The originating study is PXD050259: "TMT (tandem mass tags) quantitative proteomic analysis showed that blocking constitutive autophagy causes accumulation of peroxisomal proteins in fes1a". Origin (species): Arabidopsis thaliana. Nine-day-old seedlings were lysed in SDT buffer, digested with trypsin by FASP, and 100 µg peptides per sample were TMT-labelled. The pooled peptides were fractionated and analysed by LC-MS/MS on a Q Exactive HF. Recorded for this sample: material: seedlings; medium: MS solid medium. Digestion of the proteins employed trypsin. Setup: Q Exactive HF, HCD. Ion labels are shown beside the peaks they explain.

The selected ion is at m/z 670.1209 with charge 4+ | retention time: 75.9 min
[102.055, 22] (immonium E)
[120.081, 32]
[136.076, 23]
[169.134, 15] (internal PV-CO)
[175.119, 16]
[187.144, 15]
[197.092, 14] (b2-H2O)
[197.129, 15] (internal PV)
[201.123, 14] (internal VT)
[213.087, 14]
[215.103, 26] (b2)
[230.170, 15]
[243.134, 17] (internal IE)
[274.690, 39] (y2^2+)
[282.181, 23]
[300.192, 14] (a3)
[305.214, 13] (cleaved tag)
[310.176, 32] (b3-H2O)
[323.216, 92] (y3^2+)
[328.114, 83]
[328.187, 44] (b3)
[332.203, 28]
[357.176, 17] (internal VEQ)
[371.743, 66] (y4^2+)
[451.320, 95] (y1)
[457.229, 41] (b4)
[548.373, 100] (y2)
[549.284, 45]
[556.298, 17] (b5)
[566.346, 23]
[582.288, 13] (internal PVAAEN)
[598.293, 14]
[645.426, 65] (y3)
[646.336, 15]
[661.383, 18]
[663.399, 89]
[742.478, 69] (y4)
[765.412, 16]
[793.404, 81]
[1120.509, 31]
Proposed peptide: (ac)-ATIEVEQVTPVAAENIEVPPPK(tmtpro), probability 90%
Formula: C114[13C]7H198N26[15N]2O39
Mass error: -0.1 ppm
Matched intensity: 59%
Backbone bonds with an ion: 8 of 21
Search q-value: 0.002
Organism: Arabidopsis thaliana
Precursor neutral mass: 2676.454 Da
Residues whose order the peaks leave open: A1-T2, E6-V18